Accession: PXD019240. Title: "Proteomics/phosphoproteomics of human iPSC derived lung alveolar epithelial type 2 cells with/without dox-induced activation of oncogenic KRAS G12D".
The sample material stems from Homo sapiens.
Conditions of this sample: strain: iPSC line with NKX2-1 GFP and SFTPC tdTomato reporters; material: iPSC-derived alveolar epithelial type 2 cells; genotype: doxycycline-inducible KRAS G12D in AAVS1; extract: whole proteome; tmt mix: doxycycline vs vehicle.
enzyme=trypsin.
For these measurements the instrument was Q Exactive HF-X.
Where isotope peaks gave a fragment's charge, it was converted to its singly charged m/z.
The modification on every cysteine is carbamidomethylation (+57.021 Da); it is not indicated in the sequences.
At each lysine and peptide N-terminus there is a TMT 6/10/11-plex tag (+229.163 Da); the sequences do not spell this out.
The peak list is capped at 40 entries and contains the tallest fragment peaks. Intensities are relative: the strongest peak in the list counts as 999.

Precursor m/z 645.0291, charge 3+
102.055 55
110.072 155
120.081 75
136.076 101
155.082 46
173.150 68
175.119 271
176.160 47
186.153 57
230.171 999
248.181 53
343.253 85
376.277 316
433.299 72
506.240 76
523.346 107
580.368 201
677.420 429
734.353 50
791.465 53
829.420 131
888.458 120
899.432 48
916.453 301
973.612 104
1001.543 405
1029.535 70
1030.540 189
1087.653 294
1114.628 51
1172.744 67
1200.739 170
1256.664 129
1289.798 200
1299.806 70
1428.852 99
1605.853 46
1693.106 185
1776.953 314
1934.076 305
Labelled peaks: 102.06 = imm(E), 120.08 = imm(F), 230.17 = tag ion, 376.28 = y1, 523.35 = y2, 580.37 = y3, 677.42 = y4, 791.47 = y5, 829.42 = b5, 888.46 = a6, 899.43 = b6-NH3, 916.45 = b6, 1001.54 = a7, 1029.54 = b7, 1256.66 = b9
Rank 1: RCPGESLINPGFK (secure, 99%)
Modifications: only the fixed ones
Molecular formula: C80[13C]8H143N21[15N]2O23S
Explained intensity: 52%
Residues the ladder does not order: R1-E5